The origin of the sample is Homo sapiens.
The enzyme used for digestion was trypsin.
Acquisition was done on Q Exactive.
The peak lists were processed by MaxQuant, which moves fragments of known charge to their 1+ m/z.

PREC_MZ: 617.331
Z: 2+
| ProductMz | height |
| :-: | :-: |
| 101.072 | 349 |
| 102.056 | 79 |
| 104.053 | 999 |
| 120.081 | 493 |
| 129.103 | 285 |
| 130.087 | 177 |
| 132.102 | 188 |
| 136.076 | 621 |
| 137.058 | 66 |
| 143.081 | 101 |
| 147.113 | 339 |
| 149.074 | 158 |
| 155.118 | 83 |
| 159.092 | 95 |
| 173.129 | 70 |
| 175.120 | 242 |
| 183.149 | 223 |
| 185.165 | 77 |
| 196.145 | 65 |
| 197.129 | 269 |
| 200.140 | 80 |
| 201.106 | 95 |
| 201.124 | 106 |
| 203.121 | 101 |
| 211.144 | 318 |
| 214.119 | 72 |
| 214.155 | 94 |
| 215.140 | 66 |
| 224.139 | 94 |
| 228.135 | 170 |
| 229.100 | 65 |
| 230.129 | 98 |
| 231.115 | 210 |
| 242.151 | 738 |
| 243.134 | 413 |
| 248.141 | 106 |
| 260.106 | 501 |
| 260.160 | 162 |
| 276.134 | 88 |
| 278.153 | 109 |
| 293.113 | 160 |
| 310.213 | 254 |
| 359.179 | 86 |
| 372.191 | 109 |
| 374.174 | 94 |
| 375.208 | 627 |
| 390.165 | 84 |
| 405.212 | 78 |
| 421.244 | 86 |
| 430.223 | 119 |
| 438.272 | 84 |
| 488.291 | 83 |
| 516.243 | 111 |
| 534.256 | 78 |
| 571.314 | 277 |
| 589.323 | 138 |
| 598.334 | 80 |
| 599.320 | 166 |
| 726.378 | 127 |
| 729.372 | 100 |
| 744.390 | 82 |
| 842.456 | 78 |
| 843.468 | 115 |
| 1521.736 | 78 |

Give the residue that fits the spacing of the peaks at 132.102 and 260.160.
The peaks are 128.058 apart, matching glutamine (Q) with residue mass 128.059.

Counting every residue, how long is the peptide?
It contains 10 residues.

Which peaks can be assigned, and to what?
a1 (101.072), imm(E) (102.056), imm(M) (104.053), y1 (132.102), imm(Y) (136.076), a2 (214.155), b2-H2O (224.139), b2 (242.151), y2-NH3 (243.134), y2 (260.160), internal PLV (310.213), y3-NH3 (374.174), internal YEP (390.165), b3 (405.212), b4-H2O (516.243), b4 (534.256), b6-H2O (726.378), b6 (744.390), b7 (843.468)

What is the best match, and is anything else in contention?
QLYEPLVMQL
ID confidence: 99%

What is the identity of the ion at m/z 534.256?
At m/z 534.256 the ion is b4, which denotes the first 4 residues (QLYE), charge 1+.

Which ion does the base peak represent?
Ion imm(M) is the peak at m/z 104.053: the immonium ion of methionine.

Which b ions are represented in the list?
b2, b3, b4, b6 and b7.

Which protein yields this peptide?
DNA-dependent protein kinase catalytic subunit (PRKDC, P78527), residues 982 to 991.